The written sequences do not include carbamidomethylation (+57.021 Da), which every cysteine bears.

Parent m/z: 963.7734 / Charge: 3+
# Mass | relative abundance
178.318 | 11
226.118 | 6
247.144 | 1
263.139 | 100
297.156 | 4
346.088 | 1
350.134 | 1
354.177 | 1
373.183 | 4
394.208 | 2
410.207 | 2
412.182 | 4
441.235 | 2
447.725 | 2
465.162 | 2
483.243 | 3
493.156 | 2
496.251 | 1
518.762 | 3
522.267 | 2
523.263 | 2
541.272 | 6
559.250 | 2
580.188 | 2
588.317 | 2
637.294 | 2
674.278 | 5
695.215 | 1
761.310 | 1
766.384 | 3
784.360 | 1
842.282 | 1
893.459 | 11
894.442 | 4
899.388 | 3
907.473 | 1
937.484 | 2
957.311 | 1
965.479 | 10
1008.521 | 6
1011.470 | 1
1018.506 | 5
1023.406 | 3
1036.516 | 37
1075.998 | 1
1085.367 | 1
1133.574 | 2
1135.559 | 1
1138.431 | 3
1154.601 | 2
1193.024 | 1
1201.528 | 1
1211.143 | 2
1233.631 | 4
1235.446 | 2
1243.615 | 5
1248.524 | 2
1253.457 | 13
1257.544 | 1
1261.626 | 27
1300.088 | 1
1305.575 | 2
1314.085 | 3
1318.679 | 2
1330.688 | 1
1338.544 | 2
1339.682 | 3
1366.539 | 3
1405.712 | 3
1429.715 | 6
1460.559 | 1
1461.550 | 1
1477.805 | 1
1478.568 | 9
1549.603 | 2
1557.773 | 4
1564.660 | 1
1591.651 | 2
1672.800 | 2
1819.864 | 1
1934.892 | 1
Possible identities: {"ESRPAPQQAAPQPAQDFDSFDDDIPF": 0.99}
Mods: none; Formula: C127H181N33O45; Calculated mass: 2888.2889 Da; Mass error: +3.3 ppm; Bonds covered: 16 of 25; Order taken from the database: E1-R3, P4-A5, P6-Q7, P13-A14, F20-D23, P25-F26
Fragment annotation:
y2 263.14
b10 1036.52
b12 1261.63
b9 965.48
b14 1429.72
a10 1008.52
b5 541.27
PQ internal 226.12
PAQDFD internal 674.28
b12-H2O 1243.62
b10-H2O 1018.51
a12 1233.63
b3 373.18
b8 894.44
b15 1557.77
PAQD internal 412.18
APQ internal 297.16
b7 766.38
b24(2+) 1314.09
b9(2+) 483.24
b10(2+) 518.76
FDDD internal 493.16
a9 937.48
PAQDF internal 559.25
b16 1672.80
PQPAQD internal 637.29
b24-NH3(2+) 1305.58
PAPQ internal 394.21
b11 1133.57
b5-H2O 523.26
PAPQQ internal 522.27
b8(2+) 447.73
DFDS internal 465.16
PQQAA internal 496.25
DDD internal 346.09
b18 1934.89
b17 1819.86
b23(2+) 1257.54
PQQ internal 354.18
FDS internal 350.13
b19(2+) 1011.47
b20-H2O(2+) 1076.00

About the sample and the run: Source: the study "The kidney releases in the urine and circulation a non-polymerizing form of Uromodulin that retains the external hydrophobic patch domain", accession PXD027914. Recorded for this sample: organism: Homo sapiens; method: Orbitrap Fusion Lumos, trypsin digest, EThcD. Peptides were produced with trypsin as the protease. Fragmentation | HCD.